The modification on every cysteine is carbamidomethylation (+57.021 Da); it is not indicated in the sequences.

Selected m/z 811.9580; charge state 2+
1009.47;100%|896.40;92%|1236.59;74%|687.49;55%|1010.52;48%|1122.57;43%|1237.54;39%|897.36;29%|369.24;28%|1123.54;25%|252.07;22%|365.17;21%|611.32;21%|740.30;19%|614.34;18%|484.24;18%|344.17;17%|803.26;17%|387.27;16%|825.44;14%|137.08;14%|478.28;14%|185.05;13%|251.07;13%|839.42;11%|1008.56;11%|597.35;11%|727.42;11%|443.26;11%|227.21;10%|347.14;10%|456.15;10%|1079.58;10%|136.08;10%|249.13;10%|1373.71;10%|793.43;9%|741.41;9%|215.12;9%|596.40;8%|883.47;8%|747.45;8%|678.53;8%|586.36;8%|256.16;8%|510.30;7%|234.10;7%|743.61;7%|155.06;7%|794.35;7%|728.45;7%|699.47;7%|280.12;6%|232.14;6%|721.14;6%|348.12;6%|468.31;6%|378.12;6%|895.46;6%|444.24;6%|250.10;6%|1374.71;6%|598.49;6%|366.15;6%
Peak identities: y1 +R[+10.0083] at 185.05, y6 at 510.30, y7 +T at 611.32, y8 +E at 740.30, y9 +V at 839.42, y10 +G at 896.40, y11 +L at 1009.47, y12 +I at 1122.57, y13 +N at 1236.59, y14 +H at 1373.71, y14++ at 687.49, b3 +K[+8.0142]LH at 387.27, b5 +NI at 614.34, b6 +L at 727.42, b8 +GV at 883.47, y4-H2O at 378.12, y14-H2O++ at 678.53, b2-H2O at 232.14, b3-H2O at 369.24, b4-NH3 at 484.24, b5-H2O at 596.40, b5-NH3 at 597.35, a5 at 586.36, a6 at 699.47, b5-NH3 iso1 at 598.49, b6 iso1 at 728.45, y8 iso1 at 741.41, y10 iso1 at 897.36, y11 iso1 at 1010.52, y12 iso1 at 1123.54, y13 iso1 at 1237.54, y14 iso1 at 1374.71
Candidates:
- K[+8.0142]LHNILGVETGGPGGR[+10.0083] (99%)
Molecular formula: C57[13C]12H117N17[15N]6O21 | Theoretical neutral mass: 1621.9019 Da | Cleavages seen: 10 of 15 | Protein match: Dual specificity tyrosine-phosphorylation-regulated kinase 1A (DYRK1A, Q13627) | Protein's organism: Homo sapiens | Precursor neutral mass: 1621.901 Da

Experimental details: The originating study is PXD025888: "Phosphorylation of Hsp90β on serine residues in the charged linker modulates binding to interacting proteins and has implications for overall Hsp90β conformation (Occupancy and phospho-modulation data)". Organism of origin: Homo sapiens. Source instrument: Orbitrap Fusion. The fragment scans are low resolution (about ±0.5 m/z).